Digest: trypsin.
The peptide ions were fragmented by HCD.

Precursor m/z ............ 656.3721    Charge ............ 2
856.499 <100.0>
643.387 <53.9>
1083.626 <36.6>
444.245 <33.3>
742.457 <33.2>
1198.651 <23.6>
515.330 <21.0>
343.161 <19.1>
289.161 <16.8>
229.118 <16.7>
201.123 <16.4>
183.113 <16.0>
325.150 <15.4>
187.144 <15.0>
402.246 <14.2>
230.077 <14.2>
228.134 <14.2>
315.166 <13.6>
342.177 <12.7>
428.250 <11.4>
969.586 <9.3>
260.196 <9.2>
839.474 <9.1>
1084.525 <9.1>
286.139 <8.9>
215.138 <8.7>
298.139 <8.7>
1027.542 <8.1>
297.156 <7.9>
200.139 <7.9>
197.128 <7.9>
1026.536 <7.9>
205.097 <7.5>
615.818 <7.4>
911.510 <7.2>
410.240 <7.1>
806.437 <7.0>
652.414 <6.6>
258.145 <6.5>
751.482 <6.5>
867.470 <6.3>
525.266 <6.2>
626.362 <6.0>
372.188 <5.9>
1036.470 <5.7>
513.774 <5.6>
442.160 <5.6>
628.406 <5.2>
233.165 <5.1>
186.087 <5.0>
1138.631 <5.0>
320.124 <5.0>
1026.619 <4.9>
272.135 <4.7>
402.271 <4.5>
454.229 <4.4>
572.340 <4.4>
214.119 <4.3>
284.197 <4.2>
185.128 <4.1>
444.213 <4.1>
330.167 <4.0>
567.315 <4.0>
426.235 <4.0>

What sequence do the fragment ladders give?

Neutral precursor mass: 1310.730 Da, from m/z 656.3721 at charge 2+.

y ladder, starting at 19.018 for water plus a proton, read from the C-terminus:
y2 289.161: +270.143 = a gap that could be N + R
y3 402.246: +113.085 = L/I
y4 515.330: +113.084 = L/I
y5 643.387: +128.057 = Q
y6 742.457: +99.070 = V
y7 856.499: +114.042 = N
y8 969.586: +113.087 = L/I
y ion 1083.626: +114.040 = tentatively N, or G + G
y ion 1198.651: +115.025 = D
Whole peptide (MH+) minus the last y ion: 113.09 = L/I

b ions, from the N-terminus, starting at a proton (1.007):
b2 229.118: +228.111 = a gap that could be D + L/I, or E + V, or M + P
b3 286.139: +57.021 = G
b4 343.161: +57.022 = G

Putting the steps together: LDGGLNVQLL{270.143}. This is not a full sequence. Any L could be I.

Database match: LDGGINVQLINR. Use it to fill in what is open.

270.143 = NR (calculated 270.144)
Total: 1310.731 Da calculated, 1310.730 Da from the precursor.

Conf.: confident, 99%
Assignments: 200.14 -> int(IN-CO), 201.12 -> a2, 214.12 -> int(NV), 228.13 -> int(IN), 229.12 -> b2, 230.08 -> int(DGG), 258.15 -> a3, 272.14 -> y2-NH3, 286.14 -> b3, 289.16 -> y2, 315.17 -> a4, 325.15 -> b4-H2O, 342.18 -> int(NVQ), 343.16 -> b4, 402.25 -> y3, 515.33 -> y4, 626.36 -> y5-NH3, 643.39 -> y5, 742.46 -> y6, 839.47 -> y7-NH3, 856.50 -> y7, 969.59 -> y8, 1083.63 -> y10, 1198.65 -> y11